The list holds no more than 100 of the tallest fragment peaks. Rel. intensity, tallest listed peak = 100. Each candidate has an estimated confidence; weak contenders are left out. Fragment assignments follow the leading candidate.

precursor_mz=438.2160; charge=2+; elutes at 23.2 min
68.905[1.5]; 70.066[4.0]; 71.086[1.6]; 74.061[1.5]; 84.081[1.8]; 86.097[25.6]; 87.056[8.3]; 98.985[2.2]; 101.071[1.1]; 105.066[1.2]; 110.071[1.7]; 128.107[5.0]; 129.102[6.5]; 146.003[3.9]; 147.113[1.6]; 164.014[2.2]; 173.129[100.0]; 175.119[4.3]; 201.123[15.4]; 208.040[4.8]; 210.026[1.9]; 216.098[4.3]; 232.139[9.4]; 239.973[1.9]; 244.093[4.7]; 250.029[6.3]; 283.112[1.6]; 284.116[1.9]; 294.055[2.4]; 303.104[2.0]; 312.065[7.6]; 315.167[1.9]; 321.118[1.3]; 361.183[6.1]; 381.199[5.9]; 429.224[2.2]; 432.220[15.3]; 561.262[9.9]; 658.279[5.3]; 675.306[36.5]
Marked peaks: 86.097 [L/I immonium] | 87.056 [N immonium] | 173.129 [a2] | 175.119 [y1] | 201.123 [b2] | 216.098 [int(NE-CO)] | 232.139 [y2] | 244.093 [int(NE)] | 315.167 [b3] | 361.183 [y3] | 432.220 [y4] | 561.262 [y5] | 658.279 [y6-NH3] | 675.306 [y6]
Proposed peptide: SINEAEGR (prob. 0.99)
PTMs: none
Molecular formula: C34H58N12O15
Error: +3.4 ppm
Cleavages seen: 6 of 7
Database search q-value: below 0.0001
Protein: Glycine zipper domain-containing protein (PA0070, Q9I762)
Protein positions: 169-176
Taxon: Pseudomonas aeruginosa
Measured neutral mass: 874.417 Da
Order taken from the database: S1-I2

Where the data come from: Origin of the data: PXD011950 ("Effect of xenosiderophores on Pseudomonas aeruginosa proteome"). Biological source: Pseudomonas aeruginosa PAO1. Sample conditions: strain: PAO1; material: cell lysate; medium: iron-starvation medium. Digestion enzyme: trypsin. Mass spectrometer: Q Exactive.